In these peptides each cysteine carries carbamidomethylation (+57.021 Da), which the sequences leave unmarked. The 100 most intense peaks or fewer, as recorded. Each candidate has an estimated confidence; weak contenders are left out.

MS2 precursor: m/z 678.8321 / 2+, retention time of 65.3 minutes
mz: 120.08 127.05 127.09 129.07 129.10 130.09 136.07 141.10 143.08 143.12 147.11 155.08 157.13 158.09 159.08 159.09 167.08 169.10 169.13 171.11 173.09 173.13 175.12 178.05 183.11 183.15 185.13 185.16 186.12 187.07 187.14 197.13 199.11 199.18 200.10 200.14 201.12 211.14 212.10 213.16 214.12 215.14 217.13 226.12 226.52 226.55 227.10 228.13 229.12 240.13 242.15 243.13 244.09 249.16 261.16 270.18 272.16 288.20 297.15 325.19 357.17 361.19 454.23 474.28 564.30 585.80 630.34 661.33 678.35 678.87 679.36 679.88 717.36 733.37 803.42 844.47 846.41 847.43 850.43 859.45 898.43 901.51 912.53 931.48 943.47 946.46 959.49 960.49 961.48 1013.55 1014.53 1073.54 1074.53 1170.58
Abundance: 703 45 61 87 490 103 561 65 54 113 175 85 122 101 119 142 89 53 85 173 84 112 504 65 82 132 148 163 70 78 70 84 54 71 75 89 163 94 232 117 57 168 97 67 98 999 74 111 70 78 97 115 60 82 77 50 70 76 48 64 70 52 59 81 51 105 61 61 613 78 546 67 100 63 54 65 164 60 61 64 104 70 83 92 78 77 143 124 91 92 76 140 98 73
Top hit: GLGPEGEQDWLR
Assignment confidence: very high, 99%
PTMs: none
Elemental formula: C59H89N17O20
Matched intensity: 14%
Precursor neutral mass: 1355.650 Da
Order not fixed by the main ion series: G1-L2, Q8-D9
Peak assignments:
175.12 → y1
288.20 → y2
474.28 → y3
717.36 → y5
846.41 → y6
171.11 → b2
228.13 → b3
325.19 → b4
454.23 → b5
158.09 → y1-NH3
143.12 → a2
200.14 → a3
159.09 → imm. W

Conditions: The sample: material: tomb wall material. Protein cleavage by trypsin. Acquisition was done on Orbitrap Exploris 480.